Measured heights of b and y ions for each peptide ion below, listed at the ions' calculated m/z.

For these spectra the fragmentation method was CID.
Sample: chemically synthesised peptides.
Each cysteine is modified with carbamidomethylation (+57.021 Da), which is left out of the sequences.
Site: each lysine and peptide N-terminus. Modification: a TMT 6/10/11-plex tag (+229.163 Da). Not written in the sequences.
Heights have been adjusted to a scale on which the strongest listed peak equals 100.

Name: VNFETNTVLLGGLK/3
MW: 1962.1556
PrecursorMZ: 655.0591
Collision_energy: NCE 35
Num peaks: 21
245.18 3 y2++
329.24 1 b1+
358.75 5 y5++
376.28 100 y1+
415.29 5 y6++
489.36 30 y2+
546.38 68 y3+
572.37 39 y9++
590.35 3 b3+
603.40 100 y4+
622.89 39 y10++
687.41 1 y11++
716.49 14 y5+
719.39 4 b4+
820.44 5 b5+
829.57 12 y6+
934.48 3 b6+
1035.53 3 b7+
1134.60 12 b8+
1244.78 3 y10+
1247.68 4 b9+

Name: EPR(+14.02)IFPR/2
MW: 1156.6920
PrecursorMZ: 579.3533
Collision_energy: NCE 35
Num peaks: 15
175.12 4 y1+
272.17 4 y2+
359.21 47 b1+
370.24 3 b4++
400.25 100 y6++
419.24 5 y3+
443.77 6 b5++
456.27 2 b2+
492.30 10 b6++
532.32 10 y4+
626.38 4 b3+
739.47 7 b4+
799.49 37 y6+
886.53 5 b5+
983.59 9 b6+

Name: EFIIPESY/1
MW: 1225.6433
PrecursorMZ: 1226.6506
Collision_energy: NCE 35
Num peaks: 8
359.21 4 b1+
495.21 2 y4+
506.28 23 b2+
619.37 50 b3+
732.45 100 b4+
829.50 1 b5+
958.54 11 b6+
1045.58 18 b7+

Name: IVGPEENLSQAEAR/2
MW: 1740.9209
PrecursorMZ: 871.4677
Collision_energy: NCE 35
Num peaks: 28
246.16 4 y2+
343.25 54 b1+
375.20 2 y3+
442.32 47 b2+
446.24 4 y4+
499.34 27 b3+
574.29 4 y5+
596.40 1 b4+
622.30 3 y11++
650.81 1 y12++
661.33 13 y6+
700.34 4 y13++
725.44 21 b5+
774.41 8 y7+
854.48 20 b6+
888.45 23 y8+
968.53 15 b7+
1017.50 23 y9+
1081.61 15 b8+
1146.54 3 y10+
1168.64 7 b9+
1243.59 45 y11+
1296.70 8 b10+
1300.61 100 y12+
1367.74 6 b11+
1399.68 99 y13+
1496.78 26 b12+
1567.82 11 b13+

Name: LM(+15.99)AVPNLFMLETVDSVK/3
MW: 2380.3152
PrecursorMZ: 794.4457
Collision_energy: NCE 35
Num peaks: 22
343.25 1 b1+
376.28 73 y1+
475.34 19 y2+
490.29 1 b2+
560.33 1 y8++
561.33 1 b3+
562.38 13 y3+
660.40 27 b4+
677.40 45 y4+
699.38 1 y10++
755.92 1 y11++
757.45 3 b5+
776.47 100 y5+
812.94 1 y12++
877.52 4 y6+
911.01 4 y14++
946.52 4 y15++
984.57 6 b7+
1006.56 6 y7+
1131.64 4 b8+
1262.68 4 b9+
1375.77 3 b10+

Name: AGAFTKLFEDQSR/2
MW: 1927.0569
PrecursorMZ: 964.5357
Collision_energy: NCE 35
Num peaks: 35
301.21 5 b1+
358.23 8 b2+
390.21 63 y3+
391.18 8 y6++
429.27 12 b3+
505.24 24 y4+
517.82 7 b6++
574.37 7 b7++
576.33 10 b4+
626.35 2 y8++
634.28 13 y5+
647.90 7 b8++
676.87 4 y9++
677.38 7 b5+
712.42 16 b9++
750.41 6 y10++
769.93 71 b10++
781.35 21 y6+
785.92 6 y11++
814.44 22 y12++
833.96 24 b11++
877.48 30 b12++
894.43 21 y7+
1034.64 23 b6+
1147.72 19 b7+
1251.69 13 y8+
1294.79 14 b8+
1352.74 15 y9+
1423.83 29 b9+
1499.81 11 y10+
1538.86 100 b10+
1570.84 4 y11+
1627.86 14 y12+
1666.92 3 b11+
1753.95 12 b12+

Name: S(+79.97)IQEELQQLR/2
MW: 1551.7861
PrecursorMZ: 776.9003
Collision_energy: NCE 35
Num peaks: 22
288.20 10 y2+
329.21 1 y5++
393.73 3 y6++
397.17 27 b1+
416.26 26 y3+
458.25 14 y7++
510.25 8 b2+
522.28 3 y8++
544.32 41 y4+
578.82 4 y9++
638.31 56 b3+
657.40 100 y5+
767.35 74 b4+
786.45 85 y6+
896.40 62 b5+
915.49 66 y7+
1009.48 30 b6+
1043.55 67 y8+
1137.54 32 b7+
1156.63 88 y9+
1265.60 18 b8+
1378.68 25 b9+